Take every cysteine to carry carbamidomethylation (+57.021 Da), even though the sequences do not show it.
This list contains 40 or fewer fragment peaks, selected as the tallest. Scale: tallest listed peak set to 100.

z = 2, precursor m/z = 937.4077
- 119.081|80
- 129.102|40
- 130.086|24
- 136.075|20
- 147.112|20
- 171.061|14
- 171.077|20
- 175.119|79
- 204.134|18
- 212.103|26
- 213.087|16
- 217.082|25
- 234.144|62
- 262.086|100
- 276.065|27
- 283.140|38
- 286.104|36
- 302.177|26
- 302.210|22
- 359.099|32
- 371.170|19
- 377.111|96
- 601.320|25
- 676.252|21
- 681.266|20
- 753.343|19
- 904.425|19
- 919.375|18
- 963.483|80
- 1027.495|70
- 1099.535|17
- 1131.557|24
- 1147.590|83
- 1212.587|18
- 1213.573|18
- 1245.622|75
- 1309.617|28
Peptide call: TCDTSPNAPLCM[Oxidation]YISK - 0.90
Modifications: oxidation on M12
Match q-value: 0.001
Precursor neutral mass: 1872.801 Da
Order not shown by the fragments: T1-C2, T4-S5, N7-A8, P9-I14
Fragment matches:
129.102  y1-H2O
130.086  y1-NH3
136.075  imm(Y)
147.112  y1
234.144  y2
262.086  b2
283.140  int PNA
359.099  b3-H2O
377.111  b3
1027.495  y8
1212.587  y10
1245.622  y11-CH4SO
1309.617  y11

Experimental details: The sample was prepared from Phaeodactylum tricornutum. Recorded for this sample: strain: Pt1 CCMP2561; material: cells; time: 7 days. Protease for the digest: trypsin. Acquisition: HCD on Q Exactive HF.